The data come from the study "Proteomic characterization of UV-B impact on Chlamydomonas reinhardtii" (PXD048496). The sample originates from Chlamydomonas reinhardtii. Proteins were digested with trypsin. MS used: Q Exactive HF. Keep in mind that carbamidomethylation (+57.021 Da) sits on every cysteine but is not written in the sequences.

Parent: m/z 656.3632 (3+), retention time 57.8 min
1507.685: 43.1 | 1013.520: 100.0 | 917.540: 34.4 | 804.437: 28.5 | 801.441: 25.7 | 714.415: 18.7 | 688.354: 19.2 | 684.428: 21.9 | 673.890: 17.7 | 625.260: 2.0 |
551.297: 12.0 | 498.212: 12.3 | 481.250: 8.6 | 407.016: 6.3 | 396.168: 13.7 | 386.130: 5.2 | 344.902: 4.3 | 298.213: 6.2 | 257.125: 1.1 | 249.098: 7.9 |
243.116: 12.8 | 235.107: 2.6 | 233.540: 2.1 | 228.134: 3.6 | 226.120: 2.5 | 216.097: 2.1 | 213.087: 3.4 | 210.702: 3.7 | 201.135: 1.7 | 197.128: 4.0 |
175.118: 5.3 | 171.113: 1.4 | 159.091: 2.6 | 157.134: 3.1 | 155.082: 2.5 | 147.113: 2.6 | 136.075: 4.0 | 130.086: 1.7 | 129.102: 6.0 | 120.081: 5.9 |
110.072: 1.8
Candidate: ALLVQLTNTPDLHAYAAR (strong, 90%)
Modified residues: none | Chemical formula: C88H143N25O26 | Calculated monoisotopic mass: 1966.0636 Da | Explained intensity: 38% | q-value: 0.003 | Protein: AP-1 complex subunit gamma (CHLRE_16g676650v5, A0A2K3CVC5) | Position in protein: 439-456 | Organism: Chlamydomonas reinhardtii | Measured neutral mass: 1966.068 Da | Residues whose order the peaks leave open: A1-L3, V4-T9, P10-D11, A14-A17
Fragment assignments:
175.118  y1 +R
551.297  y5
688.354  y6 +H
801.441  y7 +L
1013.520  y9 +PD
298.213  b3 +ALL
157.134  a2
110.072  Imm-H
136.075  Imm-Y